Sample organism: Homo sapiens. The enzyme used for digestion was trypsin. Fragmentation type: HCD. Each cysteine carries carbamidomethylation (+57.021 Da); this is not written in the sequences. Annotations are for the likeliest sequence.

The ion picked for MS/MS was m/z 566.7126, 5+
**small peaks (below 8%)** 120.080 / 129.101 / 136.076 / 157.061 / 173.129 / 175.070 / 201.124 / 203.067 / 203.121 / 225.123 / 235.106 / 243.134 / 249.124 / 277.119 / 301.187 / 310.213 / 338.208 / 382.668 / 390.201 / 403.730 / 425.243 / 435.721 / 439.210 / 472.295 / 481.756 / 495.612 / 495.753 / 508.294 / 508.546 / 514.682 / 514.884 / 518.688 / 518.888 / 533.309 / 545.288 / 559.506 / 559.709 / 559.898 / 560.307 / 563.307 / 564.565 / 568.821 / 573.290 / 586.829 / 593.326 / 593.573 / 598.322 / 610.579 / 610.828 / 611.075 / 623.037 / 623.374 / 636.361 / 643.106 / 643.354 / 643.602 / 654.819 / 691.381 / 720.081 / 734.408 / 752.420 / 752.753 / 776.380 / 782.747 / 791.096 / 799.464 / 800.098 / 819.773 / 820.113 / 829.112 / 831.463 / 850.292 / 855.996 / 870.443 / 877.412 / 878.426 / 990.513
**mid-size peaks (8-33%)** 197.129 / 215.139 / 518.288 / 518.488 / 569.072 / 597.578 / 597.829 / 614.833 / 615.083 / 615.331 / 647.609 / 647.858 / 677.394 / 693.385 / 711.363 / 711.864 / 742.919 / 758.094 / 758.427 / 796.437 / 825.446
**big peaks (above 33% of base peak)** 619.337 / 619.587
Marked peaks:
  390.201 y3
  518.288 y4
  472.295 y7++
  586.829 y9++
  636.361 y10++
  693.385 y11++
  742.919 y12++
  495.612 y12+++
  799.464 y13++
  533.309 y13+++
  855.996 y14++
  623.037 y15+++
  677.394 y16+++
  720.081 y17+++
  758.094 y18+++
  796.437 y19+++
  825.446 y20+++
  243.134 b2
  129.101 y1-H2O
  734.408 y12-NH3++
  225.123 b2-H2O
  338.208 b3-H2O
  425.243 b4-H2O
  215.139 a2
  563.307 precursor-NH3^5
  136.076 Y immonium
  623.374 y15+++ isotope
  758.427 y18+++ isotope
Best hit: ELISDNQYRLIVNVNDLRRKNEK
Match confidence: firm
Formula: C121H205N39O39; Calculated mass: 2828.5257 Da; Intensity explained: 28%; Bond coverage: 16 of 22; Protein match: DNA replication licensing factor MCM3 (MCM3, P25205)